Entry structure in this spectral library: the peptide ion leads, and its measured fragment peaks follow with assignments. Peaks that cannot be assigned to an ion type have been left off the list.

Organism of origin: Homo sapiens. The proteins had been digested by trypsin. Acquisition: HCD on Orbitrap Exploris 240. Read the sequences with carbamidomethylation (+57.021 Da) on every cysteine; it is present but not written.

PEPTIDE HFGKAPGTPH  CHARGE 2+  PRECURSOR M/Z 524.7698
110.071 999 imm. H
127.087 62 int. PG-CO
138.066 75 y1-H2O+
155.082 48 int. PG
156.077 384 y1+
235.119 426 y2-H2O+
253.129 590 y2+
257.139 437 a2+
285.134 599 b2+
324.145 104 b3-H2O+
336.166 61 y3-H2O+
404.230 42 int. FGKA
438.225 36 b9-H2O++
490.240 97 y5-H2O+
508.251 289 y5+
515.764 74 p-H2O++
541.284 69 b5+
579.291 102 y6+
746.396 52 y8-H2O+
764.402 209 y8+
778.394 63 b8-H2O+
796.407 97 b8+
894.436 86 y9-NH3+
911.463 54 y9+
Confidence in the match: 0.99